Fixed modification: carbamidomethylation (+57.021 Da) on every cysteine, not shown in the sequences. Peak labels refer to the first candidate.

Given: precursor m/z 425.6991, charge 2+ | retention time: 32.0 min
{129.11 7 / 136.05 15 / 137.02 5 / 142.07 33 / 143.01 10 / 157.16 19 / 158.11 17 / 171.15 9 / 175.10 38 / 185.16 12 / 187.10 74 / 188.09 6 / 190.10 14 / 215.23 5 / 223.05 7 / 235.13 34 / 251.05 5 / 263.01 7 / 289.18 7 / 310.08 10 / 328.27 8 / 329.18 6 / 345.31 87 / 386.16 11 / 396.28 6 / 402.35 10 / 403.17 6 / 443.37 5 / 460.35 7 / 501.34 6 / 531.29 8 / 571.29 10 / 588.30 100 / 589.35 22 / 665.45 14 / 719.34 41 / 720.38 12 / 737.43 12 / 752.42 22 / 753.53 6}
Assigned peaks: 175.10 (y1), 345.31 (y3), 460.35 (y4), 531.29 (y5), 588.30 (y6), 719.34 (y7), 263.01 (b2), 157.16 (y1-18), 328.27 (y3-17), 571.29 (y6-17), 235.13 (a2), 589.35 (y6+i), 720.38 (y7+i)
Likeliest peptide: MMGADGLR
Assignment confidence: 99%
Mods: none
Elemental formula: C33H59N11O11S2
Precursor error: -0.1 ppm
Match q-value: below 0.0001
From protein: Glycine dehydrogenase (decarboxylating) (gcvP, A0QYF7)
Location: 758-765
Order not fixed by the main ion series: G6-L7

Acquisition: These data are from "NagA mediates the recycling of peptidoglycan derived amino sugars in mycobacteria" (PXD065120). Taxon: Mycolicibacterium smegmatis. Conditions of this sample: material: whole cells; medium: Middlebrook 7H9; time: mid-exponential phase (OD600 0.8); genotype: wild type. Protein digestion was performed with trypsin. Acquisition was done on Orbitrap Fusion. Low-resolution MS/MS; allow 0.5 m/z on fragment masses.